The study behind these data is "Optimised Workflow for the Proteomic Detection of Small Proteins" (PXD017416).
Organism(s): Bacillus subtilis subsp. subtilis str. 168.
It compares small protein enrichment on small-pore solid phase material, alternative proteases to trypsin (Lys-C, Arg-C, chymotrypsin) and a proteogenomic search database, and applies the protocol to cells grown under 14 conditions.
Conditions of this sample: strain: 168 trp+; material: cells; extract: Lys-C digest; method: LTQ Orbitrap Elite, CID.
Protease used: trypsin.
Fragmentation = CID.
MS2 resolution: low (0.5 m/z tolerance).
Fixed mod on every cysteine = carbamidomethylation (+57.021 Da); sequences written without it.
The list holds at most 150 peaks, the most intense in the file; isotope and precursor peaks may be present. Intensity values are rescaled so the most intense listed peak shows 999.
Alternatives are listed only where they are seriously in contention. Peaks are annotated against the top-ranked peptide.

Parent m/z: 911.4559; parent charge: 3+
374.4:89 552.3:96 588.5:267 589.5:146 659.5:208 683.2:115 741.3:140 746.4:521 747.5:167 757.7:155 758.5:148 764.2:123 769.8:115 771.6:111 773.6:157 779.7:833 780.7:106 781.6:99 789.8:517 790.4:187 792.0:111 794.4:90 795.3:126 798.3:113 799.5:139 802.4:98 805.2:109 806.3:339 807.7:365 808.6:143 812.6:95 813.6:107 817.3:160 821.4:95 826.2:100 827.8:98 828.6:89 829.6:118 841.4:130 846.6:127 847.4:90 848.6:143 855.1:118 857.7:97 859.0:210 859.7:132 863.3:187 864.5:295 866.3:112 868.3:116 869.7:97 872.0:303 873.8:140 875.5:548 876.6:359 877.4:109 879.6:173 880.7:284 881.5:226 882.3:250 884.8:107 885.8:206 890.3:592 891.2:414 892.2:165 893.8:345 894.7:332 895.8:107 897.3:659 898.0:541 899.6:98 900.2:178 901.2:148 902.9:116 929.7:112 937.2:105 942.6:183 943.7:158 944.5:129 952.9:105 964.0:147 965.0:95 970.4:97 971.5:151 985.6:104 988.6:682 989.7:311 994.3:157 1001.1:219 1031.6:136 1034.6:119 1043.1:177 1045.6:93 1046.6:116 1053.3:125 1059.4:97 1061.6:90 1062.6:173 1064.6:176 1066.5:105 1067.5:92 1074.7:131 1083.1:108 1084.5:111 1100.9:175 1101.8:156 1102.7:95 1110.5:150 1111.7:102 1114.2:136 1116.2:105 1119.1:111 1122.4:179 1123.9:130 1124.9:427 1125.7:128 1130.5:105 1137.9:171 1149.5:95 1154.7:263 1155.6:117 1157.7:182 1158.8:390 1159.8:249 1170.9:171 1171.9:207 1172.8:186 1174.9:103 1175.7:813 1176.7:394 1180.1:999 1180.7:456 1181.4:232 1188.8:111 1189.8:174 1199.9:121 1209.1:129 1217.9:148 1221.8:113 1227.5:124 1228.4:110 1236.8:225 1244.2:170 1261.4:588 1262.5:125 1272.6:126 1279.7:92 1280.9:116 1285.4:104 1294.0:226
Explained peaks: 1180.1: b22++; 779.7: y14++; 1175.7: b11; 988.6: y9; 875.5: y8; 746.4: y7; 1176.7: b11 M+1; 876.6: y8 M+1; 989.7: y9 M+1; 588.5: y5; 1294.0: b24++; 659.5: y6; 1062.6: b10; 747.5: y7 M+1; 994.3: b18++; 1272.6: b12; 929.7: b17++; 1188.8: y11
Match: LGGTCLNEGCIPTK[+43.0058]SLLESANVLDK (0.85); else something else (0.15)
Modified residues: carbamylation on K14
Calculated monoisotopic mass: 2731.3521 Da
Precursor error: -2.3 ppm
Matched intensity: 24%
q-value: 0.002
Protein: Dihydrolipoyl dehydrogenase (acoL, O34324)
Residues: 34-58
Order not shown by the fragments: L1-C10, T13-K14, S15-L16, N21-V22, L23-D24